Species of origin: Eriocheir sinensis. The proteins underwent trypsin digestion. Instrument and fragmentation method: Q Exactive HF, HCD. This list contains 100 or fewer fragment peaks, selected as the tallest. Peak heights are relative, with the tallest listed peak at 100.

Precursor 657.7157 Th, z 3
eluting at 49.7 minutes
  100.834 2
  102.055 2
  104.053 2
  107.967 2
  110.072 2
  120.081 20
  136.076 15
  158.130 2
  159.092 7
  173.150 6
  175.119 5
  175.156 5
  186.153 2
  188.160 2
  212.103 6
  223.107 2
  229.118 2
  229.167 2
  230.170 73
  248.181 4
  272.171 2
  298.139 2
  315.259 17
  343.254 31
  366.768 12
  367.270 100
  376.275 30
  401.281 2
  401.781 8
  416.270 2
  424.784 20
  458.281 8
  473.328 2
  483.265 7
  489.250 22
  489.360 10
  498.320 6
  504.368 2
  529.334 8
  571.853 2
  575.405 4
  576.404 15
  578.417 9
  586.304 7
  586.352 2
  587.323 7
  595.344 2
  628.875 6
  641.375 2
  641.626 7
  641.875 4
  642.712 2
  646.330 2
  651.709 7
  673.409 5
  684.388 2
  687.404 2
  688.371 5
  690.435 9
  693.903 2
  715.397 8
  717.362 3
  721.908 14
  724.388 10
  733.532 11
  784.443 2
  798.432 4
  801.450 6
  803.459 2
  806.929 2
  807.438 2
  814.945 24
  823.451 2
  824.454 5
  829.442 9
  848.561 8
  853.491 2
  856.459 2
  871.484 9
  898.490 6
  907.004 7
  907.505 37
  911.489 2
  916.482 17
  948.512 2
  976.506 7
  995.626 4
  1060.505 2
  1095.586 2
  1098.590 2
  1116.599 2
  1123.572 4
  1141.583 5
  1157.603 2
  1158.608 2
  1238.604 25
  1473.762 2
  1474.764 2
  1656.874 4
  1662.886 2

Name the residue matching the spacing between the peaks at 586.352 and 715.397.
The distance between the peaks is 129.045, which fits the residue mass of glutamate (E), 129.043.

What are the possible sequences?
[TMT6plex]-LWGENFFN[Deamidated]K[TMT6plex]K[TMT6plex], confident

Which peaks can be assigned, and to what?
immonium E (102.055), immonium F (120.081), immonium W (159.092), cleaved tag (230.170), a1 (315.259), b1 (343.254), y2++ (367.270), y1 (376.275), y3-NH3++ (416.270), y3++ (424.784), y4++ (498.320), b2 (529.334), y5++ (571.853), b3 (586.352), y6++ (628.875), precursor-H2O+++ (651.709), y7-H2O++ (684.388), a4 (687.404), b4 (715.397), y8++ (721.908), y2 (733.532), b9++ (798.432), a5 (801.450), y9++ (814.945), b5 (829.442), y3 (848.561), a6 (948.512), b6 (976.506), y4 (995.626), a7 (1095.586), b7 (1123.572), b8 (1238.604)

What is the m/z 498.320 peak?
You are looking at y4++ at m/z 498.320, which corresponds to the last 4 residues (FNKK), charge 2+.

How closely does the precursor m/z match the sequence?
Calc. m/z 657.7151, error +0.9 ppm.

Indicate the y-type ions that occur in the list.
y1, y2, y3, y4, y5, y6, y8 and y9.

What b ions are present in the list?
b1, b2, b3, b4, b5, b6, b7, b8 and b9.